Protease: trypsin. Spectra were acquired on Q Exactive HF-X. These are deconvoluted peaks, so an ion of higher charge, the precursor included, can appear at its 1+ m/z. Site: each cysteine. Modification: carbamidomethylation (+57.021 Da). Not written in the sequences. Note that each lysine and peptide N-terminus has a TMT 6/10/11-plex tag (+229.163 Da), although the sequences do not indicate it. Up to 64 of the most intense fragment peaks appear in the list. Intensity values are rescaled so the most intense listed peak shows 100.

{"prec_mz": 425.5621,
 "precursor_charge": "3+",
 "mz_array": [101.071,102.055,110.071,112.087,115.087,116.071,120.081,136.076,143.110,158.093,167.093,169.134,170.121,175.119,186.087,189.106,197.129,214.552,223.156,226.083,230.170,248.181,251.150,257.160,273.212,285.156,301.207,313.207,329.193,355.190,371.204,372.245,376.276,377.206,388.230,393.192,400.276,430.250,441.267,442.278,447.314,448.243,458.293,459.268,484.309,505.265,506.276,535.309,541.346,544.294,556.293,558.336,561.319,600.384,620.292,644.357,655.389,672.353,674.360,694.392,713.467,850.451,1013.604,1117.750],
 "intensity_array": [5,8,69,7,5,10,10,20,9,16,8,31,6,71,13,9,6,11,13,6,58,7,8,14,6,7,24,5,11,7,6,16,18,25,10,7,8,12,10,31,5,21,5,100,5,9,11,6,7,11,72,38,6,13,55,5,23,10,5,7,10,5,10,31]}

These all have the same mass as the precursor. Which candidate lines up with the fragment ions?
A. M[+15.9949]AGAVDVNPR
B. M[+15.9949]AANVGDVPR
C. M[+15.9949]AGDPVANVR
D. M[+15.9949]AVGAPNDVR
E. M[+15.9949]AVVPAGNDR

Select C (M[+15.9949]AGDPVANVR). b and y ion matches: 4 for A, 3 for B, 9 for C, 3 for D and 3 for E.

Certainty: 0.99
Peak identities: 112.087 is Imm-R-NH3 | 158.093 is y1-NH3+ | 175.119 is y1+ | 230.170 is tag ion | 257.160 is y2-NH3+ | 285.156 is int(VAN) | 371.204 is y3-NH3+ | 377.206 is b1+ | 388.230 is y3+ | 441.267 is b3-CH4SO+ | 448.243 is b2+ | 459.268 is y4+ | 505.265 is b3+ | 556.293 is b4-CH4SO+ | 558.336 is y5+ | 620.292 is b4+ | 655.389 is y6+